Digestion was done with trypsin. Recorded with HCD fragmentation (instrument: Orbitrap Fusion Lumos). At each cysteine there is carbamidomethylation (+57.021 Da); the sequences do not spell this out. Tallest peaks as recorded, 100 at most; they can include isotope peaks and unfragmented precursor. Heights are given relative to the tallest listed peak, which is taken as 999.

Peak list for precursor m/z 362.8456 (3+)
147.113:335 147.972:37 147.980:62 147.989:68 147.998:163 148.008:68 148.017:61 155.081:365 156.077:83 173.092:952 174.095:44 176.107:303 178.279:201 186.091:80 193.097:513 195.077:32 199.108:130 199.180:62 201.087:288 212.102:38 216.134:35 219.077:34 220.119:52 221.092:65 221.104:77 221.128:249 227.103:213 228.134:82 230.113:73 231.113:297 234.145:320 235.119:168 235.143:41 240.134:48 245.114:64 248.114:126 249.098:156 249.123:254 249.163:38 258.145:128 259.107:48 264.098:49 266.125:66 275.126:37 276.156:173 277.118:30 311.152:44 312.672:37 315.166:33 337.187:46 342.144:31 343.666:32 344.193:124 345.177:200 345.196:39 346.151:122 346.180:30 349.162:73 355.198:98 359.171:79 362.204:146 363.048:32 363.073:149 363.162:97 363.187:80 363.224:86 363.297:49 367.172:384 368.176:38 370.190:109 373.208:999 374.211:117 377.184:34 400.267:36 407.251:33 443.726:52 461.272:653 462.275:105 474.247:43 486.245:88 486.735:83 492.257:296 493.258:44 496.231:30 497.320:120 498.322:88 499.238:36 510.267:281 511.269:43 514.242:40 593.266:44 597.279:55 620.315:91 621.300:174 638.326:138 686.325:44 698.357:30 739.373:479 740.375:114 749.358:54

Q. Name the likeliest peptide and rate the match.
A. AEFTQHPEK
Conf.: high, 99%

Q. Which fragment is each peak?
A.
147.113	y1
173.092	a2
174.095	a2 isotope
201.087	b2
258.145	y2-H2O
276.156	y2
311.152	y5-NH3^2
349.162	int. TQH-H2O
355.198	y3-H2O
359.171	int. FTQ-H2O
367.172	int. TQH
368.176	int. TQH isotope
370.190	y6^2
373.208	y3
374.211	y3 isotope
377.184	int. FTQ
443.726	y7^2
492.257	y4-H2O
493.258	y4-H2O isotope
499.238	y8-H2O^2
510.267	y4
511.269	y4 isotope
514.242	int. FTQH
620.315	y5-H2O
621.300	y5-NH3
638.326	y5
739.373	y6
740.375	y6 isotope